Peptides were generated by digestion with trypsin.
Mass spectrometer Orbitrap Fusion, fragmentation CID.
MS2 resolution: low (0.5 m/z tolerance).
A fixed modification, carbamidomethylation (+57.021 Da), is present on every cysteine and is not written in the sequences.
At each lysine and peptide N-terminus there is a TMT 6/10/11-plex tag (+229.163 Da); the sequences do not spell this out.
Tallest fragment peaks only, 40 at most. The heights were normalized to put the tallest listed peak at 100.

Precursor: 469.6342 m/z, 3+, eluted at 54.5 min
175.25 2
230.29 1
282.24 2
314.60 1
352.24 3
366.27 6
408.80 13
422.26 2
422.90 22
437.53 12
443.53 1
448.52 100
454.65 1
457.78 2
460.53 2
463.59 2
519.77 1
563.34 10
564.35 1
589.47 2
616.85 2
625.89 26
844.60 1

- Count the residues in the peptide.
  Peptide length = 9 residues.

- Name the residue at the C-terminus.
  Arginine, R.

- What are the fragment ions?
  y_5 = 563.34; b_3^2 +KGS = 366.27; b_4 +L = 844.60; b_4^2 = 422.90; y_3-NH3 = 352.24; y_5 M+1 = 564.35

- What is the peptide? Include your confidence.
  KGSLPPPPR
How sure: 0.99

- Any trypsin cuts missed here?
  1, on the C-terminal side of K1.

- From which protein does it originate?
  WASH complex subunit 1 (PAPYR_2012, A0ABQ8UQK8), residues 527 to 535.